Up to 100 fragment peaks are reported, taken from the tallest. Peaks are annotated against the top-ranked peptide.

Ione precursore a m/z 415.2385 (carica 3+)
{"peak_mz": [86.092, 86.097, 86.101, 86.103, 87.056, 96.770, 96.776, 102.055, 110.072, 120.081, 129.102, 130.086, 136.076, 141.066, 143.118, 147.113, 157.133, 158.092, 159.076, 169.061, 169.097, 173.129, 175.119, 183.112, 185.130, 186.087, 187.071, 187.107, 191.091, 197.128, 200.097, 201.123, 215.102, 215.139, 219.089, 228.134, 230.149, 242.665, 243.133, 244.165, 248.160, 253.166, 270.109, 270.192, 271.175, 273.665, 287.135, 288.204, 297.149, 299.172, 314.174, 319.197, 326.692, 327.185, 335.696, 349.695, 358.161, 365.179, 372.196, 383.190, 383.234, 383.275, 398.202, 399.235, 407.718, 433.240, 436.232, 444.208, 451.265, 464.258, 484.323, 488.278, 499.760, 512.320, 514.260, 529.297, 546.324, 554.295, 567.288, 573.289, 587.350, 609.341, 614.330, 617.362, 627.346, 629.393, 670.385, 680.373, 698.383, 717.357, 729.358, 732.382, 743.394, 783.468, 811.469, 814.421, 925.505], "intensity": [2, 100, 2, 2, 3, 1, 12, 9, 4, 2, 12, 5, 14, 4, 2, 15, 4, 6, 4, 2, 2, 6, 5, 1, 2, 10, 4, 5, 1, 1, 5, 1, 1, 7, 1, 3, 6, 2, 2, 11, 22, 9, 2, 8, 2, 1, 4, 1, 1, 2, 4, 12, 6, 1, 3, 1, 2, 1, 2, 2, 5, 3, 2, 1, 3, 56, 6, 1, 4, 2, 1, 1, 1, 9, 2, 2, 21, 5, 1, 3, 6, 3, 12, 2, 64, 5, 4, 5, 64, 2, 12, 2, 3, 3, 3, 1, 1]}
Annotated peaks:
147.113 y1 +K
248.160 y2 +T
319.197 y3 +A
433.240 y4 +N
546.324 y5 +I
273.665 y5²⁺
617.362 y6 +A
732.382 y7 +D
270.192 b2 +LR
383.275 b3 +L
512.320 b4 +E
627.346 b5 +D
314.174 b5²⁺
698.383 b6 +A
349.695 b6²⁺
811.469 b7 +I
925.505 b8 +N
129.102 y1-H2O
130.086 y1-NH3
230.149 y2-H2O
529.297 y5-NH3
253.166 b2-NH3
609.341 b5-H2O
680.373 b6-H2O
484.323 a4
670.385 a6
783.468 a7
157.133 int(AI-CO)
158.092 int(NA-CO)
159.076 int(DA-CO)
185.130 int(AI)
186.087 int(NA)
187.071 int(DA)
215.139 int(LE-CO)
228.134 int(IN)
243.133 int(LE)
287.135 int(NAT)
299.172 int(AIN)
358.161 int(LED)
399.235 int(RLE)
514.260 int(RLED)
86.097 immonium L/I
87.056 immonium N
102.055 immonium E
Suggested sequence: LRLEDAINATK, 75%; LRIEDALNATK, 25%
The I/L forms fit the peaks equally well.
Neutral mass: 1242.694 Da

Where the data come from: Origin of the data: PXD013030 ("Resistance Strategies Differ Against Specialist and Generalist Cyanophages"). Sample details: organism: Synechococcus; treatment: cyanophage infection. Digest: trypsin. Run on Q Exactive, fragmented with HCD.